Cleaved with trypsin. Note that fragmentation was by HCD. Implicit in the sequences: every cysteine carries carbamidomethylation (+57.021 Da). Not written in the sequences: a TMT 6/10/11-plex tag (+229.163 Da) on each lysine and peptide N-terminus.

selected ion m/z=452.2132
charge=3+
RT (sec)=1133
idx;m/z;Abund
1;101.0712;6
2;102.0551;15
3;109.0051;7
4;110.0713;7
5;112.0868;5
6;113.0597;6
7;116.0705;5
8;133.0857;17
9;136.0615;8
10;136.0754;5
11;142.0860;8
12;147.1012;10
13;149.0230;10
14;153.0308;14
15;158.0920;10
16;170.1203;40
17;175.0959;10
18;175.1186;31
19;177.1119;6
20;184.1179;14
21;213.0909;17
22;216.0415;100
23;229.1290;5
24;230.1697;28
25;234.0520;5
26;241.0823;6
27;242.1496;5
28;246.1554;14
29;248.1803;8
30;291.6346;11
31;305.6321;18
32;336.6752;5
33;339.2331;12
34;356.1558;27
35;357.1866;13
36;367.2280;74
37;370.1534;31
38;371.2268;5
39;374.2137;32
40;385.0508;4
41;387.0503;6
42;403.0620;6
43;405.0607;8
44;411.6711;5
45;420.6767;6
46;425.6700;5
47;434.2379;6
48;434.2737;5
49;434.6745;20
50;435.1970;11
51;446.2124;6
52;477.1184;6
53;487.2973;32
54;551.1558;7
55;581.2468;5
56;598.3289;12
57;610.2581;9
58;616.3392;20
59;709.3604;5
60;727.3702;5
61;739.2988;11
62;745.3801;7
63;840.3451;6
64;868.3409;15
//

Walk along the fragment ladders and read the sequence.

The precursor at m/z 452.2132 with charge 3+ has a neutral mass of 1353.618 Da.

The y ions, taken from the C-terminus, build up from water plus a proton (19.018):
y1 175.1186: +156.1008 = R
y2 246.1554: +71.0368 = A
y3 374.2137: +128.0583 = Q
y4 487.2973: +113.0836 = L/I
y5 616.3392: +129.0419 = E
y6 745.3801: +129.0409 = E
The gap from the last y ion to the whole peptide (MH+) is 609.24, which corresponds to a gap (residues unknown)

b ladder from the N-terminus, baseline proton = 1.007:
b1 367.2280: +366.2207 = H with the terminal +229.16
b2 610.2581: +243.0301 = Y(+79.97)
b3 739.2988: +129.0407 = E
b4 868.3409: +129.0421 = E

The assignment is HY(+79.97)EELQAR, and calculation gives its mass as 1353.628 Da. The masses do not tell L from I, so that choice is not read from the ladders.

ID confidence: high
Assignments: 101.0712: Q immonium; 102.0551: E immonium; 110.0713: H immonium; 112.0868: R-NH3 immonium; 136.0754: Y immonium; 158.0920: y1-NH3; 175.1186: y1; 184.1179: b1^2; 216.0415: Y(ph) immonium; 229.1290: y2-NH3; 230.1697: intact tag; 242.1496: internal-LQ; 246.1554: y2; 305.6321: b2^2; 339.2331: a1; 357.1866: y3-NH3; 367.2280: b1; 370.1534: b3^2; 374.2137: y3; 425.6700: b4-H2O^2; 434.6745: b4^2; 446.2124: precursor-H2O^3; 487.2973: y4; 598.3289: y5-H2O; 610.2581: b2; 616.3392: y5; 727.3702: y6-H2O; 739.2988: b3; 745.3801: y6; 840.3451: a4; 868.3409: b4